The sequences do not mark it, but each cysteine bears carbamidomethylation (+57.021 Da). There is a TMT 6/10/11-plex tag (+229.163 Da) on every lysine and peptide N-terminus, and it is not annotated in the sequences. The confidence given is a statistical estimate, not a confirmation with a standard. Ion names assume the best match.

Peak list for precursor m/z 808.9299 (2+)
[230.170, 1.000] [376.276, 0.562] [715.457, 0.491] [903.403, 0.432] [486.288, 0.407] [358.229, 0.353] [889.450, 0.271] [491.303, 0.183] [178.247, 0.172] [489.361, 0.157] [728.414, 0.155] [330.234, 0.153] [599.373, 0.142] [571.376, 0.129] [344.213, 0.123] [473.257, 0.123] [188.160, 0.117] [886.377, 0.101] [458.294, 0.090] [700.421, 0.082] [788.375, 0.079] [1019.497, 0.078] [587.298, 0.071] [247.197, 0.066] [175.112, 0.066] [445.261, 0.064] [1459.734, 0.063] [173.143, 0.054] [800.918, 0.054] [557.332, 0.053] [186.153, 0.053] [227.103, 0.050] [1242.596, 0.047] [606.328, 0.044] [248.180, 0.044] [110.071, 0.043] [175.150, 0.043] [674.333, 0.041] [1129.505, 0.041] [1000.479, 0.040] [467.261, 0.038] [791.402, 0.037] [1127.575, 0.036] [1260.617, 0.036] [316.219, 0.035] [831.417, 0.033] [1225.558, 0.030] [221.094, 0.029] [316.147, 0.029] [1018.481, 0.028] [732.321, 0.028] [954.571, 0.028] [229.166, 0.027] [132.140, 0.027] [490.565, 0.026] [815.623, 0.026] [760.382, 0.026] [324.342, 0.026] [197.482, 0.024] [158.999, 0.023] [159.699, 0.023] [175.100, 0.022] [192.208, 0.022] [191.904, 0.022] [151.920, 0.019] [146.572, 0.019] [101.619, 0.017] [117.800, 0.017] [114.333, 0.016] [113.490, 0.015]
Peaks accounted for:
376.276: y1 +K
491.303: y2 +D
606.328: y3 +D
889.450: y6 +PGE
1018.481: y7 +E
358.229: b1 +Q
486.288: b2 +Q
599.373: b3 +I
728.414: b4 +E
1000.479: y7-H2O
1242.596: y9-NH3
330.234: a1
458.294: a2
571.376: a3
700.421: a4
230.170: whole tag
Call: QQIEPGEDDK
ID confidence: very strong, 99%
PTMs: only the fixed ones
Chemical formula: C63[13C]8H115N15[15N]2O25
Monoisotopic mass: 1615.8459 Da
Precursor mass error: -0.4 ppm
Bond coverage: 7 of 9
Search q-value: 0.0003
Protein match: EEF1A lysine methyltransferase 1 (EEF1AKMT1, Q8WVE0)
Location: 29-38
Taxon: Homo sapiens
Order not shown by the fragments: P5-E7

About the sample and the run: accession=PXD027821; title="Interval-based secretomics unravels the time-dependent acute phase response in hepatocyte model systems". Taxonomy: Homo sapiens. The sample: material: secretome (cell culture supernatant). Protease used: trypsin. What were the spectra measured on? Q Exactive.